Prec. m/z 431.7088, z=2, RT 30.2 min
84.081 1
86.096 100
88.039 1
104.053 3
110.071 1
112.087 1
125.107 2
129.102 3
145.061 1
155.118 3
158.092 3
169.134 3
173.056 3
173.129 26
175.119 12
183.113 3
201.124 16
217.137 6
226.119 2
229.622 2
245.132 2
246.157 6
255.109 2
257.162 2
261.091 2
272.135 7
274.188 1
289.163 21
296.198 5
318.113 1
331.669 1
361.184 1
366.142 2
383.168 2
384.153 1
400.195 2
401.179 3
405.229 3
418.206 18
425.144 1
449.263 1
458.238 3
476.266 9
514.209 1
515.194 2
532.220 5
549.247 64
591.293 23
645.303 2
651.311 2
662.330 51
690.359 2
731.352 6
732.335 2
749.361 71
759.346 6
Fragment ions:
175.119 → y1
274.188 → y2
405.229 → y3
476.266 → y4
591.293 → y5
690.359 → y6
173.056 → b2
158.092 → y1-NH3
257.162 → y2-NH3
88.039 → a1
145.061 → a2
104.053 → immonium M
112.087 → immonium R-NH3
ID: DGVDAMVR - 0.90
PTMs: none | Error: +1.8 ppm | Cleavages seen: 6 of 7 | Source protein: Uncharacterized protein (TGME49_314480, S8ER74)
Another precursor seems to contribute: LSIMENR (2+), giving b2 201.124, y2 289.163, y3 418.206, y4 549.247, y5 662.330, y6 749.361

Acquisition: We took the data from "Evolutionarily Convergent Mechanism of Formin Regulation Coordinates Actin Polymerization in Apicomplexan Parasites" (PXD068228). Sample origin: Toxoplasma gondii ME49. The sample: strain: ME49; extract: in-gel tryptic digest. Enzymatic digestion was performed using trypsin. Mass spectrometer: Orbitrap Eclipse.